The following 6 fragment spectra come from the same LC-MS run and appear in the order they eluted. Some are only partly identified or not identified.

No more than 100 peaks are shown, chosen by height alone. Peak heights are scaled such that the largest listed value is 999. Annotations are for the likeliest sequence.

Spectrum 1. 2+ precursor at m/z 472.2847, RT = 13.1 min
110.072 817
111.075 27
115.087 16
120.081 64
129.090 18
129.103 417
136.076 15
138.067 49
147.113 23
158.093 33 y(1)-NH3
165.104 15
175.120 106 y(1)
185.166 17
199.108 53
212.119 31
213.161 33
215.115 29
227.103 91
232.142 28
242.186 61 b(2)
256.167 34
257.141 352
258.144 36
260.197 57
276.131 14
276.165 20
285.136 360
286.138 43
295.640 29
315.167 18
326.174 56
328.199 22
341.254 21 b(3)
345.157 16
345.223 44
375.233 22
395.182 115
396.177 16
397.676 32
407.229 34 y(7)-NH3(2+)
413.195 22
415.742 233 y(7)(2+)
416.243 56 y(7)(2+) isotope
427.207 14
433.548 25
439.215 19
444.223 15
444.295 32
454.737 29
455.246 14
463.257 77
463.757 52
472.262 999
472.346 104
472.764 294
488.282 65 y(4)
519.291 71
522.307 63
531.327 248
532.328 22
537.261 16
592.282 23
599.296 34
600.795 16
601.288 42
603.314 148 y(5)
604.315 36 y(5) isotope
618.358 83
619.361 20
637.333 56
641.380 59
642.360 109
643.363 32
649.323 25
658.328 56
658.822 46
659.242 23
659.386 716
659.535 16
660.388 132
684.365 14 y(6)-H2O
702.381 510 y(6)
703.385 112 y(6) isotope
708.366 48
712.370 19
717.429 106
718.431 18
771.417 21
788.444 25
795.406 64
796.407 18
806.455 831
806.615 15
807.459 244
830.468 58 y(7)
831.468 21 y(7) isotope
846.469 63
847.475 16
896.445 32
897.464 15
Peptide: IKVDEAIR
Match confidence: high, 99%
Error: +5.3 ppm | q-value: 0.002
Likely also present: HFQSVIGR (2+, m/z 472.26): y(2) 232.14; b(2) 285.14; y(3) 345.22; b(3) 413.20; y(4) 444.30; y(5) 531.33; b(5) 599.30; y(6) 659.39; y(7) 806.46

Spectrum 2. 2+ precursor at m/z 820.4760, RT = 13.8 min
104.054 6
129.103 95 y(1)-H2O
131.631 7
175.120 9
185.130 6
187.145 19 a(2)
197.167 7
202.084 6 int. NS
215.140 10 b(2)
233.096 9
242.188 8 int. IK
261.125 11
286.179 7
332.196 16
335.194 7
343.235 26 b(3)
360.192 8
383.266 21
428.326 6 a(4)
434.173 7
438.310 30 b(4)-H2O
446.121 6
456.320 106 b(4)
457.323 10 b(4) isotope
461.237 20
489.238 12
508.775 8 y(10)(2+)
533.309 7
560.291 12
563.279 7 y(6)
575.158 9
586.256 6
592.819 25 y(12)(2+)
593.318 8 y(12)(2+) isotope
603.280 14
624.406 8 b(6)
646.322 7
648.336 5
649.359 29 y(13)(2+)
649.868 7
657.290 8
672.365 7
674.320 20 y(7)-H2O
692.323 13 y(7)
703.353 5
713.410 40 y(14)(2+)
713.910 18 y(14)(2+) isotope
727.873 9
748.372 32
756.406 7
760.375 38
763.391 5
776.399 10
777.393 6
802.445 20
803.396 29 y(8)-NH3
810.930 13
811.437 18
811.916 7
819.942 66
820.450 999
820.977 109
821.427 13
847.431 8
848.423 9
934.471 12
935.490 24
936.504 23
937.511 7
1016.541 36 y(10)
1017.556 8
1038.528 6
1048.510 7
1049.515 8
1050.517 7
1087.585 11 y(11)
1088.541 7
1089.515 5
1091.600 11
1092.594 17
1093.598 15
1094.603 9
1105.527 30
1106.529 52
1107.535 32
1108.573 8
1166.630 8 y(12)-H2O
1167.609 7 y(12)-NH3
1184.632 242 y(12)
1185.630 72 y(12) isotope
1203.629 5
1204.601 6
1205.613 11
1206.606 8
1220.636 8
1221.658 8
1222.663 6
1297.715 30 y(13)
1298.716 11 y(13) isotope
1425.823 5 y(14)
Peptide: TIKLPAPVKEGNSSAK
Match confidence: high, 99%
Error: +4.3 ppm | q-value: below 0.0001
Likely also present: MTSNVGNSAQDTSGLR (2+, m/z 819.38): y(1) 175.12; b(2) 233.10; b(4) 434.17; y(5) 533.31; y(6) 648.34; y(8) 847.43; y(10) 1048.51; y(11) 1105.53; y(12) 1204.60

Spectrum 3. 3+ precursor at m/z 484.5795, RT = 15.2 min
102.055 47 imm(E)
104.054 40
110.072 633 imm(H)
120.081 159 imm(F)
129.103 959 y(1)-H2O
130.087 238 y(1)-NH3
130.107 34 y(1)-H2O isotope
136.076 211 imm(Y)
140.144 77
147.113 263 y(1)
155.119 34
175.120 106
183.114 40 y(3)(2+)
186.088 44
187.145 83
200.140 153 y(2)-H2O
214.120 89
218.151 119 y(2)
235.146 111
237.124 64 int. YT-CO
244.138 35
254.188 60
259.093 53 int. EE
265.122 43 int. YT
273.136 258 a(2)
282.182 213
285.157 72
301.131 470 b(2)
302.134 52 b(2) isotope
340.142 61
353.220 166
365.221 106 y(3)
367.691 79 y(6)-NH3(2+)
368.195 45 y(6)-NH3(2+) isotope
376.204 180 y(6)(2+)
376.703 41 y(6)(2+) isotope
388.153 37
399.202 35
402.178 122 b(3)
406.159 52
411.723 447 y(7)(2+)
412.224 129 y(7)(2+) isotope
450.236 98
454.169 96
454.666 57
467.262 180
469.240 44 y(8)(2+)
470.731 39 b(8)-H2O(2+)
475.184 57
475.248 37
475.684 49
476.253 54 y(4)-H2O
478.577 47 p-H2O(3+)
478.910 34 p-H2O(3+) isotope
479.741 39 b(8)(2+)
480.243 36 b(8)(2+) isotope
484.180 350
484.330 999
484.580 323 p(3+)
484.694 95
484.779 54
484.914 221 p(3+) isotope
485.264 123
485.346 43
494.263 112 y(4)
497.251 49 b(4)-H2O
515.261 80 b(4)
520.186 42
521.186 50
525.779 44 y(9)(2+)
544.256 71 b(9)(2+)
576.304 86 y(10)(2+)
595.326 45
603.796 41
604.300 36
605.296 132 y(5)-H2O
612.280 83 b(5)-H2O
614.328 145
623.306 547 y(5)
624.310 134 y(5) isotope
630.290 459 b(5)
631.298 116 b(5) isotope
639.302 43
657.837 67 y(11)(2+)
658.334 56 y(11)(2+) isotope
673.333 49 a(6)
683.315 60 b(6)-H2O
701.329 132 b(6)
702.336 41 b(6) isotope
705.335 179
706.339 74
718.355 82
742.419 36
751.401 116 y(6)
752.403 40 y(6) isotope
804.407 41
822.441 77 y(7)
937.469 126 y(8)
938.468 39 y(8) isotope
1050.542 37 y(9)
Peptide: HYTIDAKEEFAK
Match confidence: high, 99%
Error: +5.1 ppm | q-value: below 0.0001

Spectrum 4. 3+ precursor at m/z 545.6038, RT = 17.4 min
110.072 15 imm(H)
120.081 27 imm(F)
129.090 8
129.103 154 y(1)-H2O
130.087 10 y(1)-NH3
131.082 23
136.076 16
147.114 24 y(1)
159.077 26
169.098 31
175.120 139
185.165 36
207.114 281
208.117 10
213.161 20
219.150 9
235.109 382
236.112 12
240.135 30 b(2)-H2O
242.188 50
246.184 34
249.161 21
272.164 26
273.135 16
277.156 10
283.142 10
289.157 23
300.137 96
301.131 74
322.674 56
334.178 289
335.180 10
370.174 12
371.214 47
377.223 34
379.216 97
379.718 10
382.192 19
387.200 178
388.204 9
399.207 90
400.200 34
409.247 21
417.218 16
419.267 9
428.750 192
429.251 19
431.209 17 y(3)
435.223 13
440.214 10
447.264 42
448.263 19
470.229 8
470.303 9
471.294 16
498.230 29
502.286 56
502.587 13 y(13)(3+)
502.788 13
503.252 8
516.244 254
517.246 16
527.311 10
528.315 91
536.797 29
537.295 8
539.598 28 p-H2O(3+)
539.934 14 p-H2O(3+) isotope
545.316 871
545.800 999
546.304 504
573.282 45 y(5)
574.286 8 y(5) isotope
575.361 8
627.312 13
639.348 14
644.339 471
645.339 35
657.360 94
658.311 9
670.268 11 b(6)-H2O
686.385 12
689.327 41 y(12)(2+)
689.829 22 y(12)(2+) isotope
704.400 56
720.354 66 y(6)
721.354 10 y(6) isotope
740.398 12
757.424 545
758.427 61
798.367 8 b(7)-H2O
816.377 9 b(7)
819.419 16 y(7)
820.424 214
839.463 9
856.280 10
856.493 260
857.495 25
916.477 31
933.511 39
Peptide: EKGEEDKVFAAM[+15.9949]HK
Match confidence: fairly high, 90%
Error: +7.7 ppm | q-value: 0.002
Likely also present: SFVLKEPDR (2+, m/z 545.80): y(1) 175.12; b(2) 235.11; b(3) 334.18; y(3) 387.20; b(4) 447.26; y(4) 516.24; b(5) 575.36; y(5) 644.34; b(6) 704.40; y(6) 757.42; y(7) 856.49; b(8) 916.48

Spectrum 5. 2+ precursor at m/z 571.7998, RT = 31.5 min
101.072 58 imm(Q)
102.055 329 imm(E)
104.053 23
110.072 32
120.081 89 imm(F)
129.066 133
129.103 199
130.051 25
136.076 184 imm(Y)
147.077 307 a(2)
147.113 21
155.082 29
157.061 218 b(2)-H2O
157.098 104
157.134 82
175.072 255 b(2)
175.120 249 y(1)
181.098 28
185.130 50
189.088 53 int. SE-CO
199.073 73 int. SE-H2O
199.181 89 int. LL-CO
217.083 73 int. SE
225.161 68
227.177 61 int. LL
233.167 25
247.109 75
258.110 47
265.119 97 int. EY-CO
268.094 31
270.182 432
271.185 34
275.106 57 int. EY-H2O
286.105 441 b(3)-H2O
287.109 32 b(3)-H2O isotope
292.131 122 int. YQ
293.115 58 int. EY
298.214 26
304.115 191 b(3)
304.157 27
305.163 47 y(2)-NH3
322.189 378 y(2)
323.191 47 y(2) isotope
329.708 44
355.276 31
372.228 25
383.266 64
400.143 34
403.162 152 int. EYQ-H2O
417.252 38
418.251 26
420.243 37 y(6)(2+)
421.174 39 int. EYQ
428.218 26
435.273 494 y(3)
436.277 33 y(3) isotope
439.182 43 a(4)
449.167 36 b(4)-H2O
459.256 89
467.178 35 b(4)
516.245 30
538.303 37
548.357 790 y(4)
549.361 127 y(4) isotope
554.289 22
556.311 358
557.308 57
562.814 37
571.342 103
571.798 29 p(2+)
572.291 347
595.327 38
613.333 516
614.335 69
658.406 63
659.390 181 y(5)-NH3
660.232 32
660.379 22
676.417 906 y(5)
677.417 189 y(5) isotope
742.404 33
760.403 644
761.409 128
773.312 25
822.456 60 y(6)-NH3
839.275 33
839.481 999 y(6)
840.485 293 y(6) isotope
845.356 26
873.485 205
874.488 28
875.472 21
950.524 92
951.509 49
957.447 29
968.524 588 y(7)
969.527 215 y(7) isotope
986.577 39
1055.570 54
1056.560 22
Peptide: SSEYQLLFR
Match confidence: high, 99%
Error: +7.2 ppm | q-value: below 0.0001
Likely also present: GVLLFGPPGTGK (2+, m/z 571.84): y(1) 147.11; b(2) 157.10; b(3) 270.18; b(4) 383.27; y(5) 459.26; y(6) 556.31; y(7) 613.33; y(8) 760.40; y(9) 873.49; y(10) 986.58

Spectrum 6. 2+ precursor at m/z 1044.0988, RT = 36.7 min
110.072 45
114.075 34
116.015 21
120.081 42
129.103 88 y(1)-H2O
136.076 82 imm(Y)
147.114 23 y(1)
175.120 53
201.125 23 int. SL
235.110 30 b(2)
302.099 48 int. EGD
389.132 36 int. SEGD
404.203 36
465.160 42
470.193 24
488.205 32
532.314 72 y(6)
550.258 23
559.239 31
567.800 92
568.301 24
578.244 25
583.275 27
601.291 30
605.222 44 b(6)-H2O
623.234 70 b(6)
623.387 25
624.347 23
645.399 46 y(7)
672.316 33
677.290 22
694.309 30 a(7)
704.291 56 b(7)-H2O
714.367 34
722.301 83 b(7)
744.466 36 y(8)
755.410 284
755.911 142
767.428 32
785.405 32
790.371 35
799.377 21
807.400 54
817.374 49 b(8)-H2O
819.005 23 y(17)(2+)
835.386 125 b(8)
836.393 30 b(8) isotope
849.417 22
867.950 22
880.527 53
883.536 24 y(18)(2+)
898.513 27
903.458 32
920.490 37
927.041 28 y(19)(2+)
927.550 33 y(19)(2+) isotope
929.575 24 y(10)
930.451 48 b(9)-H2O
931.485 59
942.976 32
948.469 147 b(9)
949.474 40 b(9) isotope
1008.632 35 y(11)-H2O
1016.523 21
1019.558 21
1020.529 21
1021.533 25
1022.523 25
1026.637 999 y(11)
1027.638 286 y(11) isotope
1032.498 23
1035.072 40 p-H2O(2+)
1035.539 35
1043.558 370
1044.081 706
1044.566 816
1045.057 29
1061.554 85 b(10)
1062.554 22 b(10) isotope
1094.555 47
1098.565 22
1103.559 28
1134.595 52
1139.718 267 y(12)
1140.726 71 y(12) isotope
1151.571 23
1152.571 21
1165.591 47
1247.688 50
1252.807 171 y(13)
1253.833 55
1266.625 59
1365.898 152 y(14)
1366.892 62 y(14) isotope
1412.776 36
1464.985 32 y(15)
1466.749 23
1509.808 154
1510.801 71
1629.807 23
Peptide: YASEGDVLLIPGKVLGAGSLK
Match confidence: low, 50%
Also possible: YASEGDVILIPGKVLGAGSLK (low, 50%)
Leucine and isoleucine cannot be told apart here.
Likely also present: LDGRDIHIVDLPGTYSLTAYTQEEVVAR (3+, m/z 1044.54): y(1) 175.12; y(8) 931.49; y(9) 1094.56; b(10) 1134.60; y(10) 1165.59; b(11) 1247.69; y(13) 1466.75

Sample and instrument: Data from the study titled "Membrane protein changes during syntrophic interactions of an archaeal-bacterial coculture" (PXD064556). The study covers Nitratidesulfovibrio vulgaris str. Hildenborough and Methanococcus maripaludis S2. Conditions of this sample: material: whole cells; medium: CCMA medium, anaerobic, 37 °C; time: stationary phase. The peptides result from digestion with trypsin. Setup: Orbitrap Exploris 480, HCD.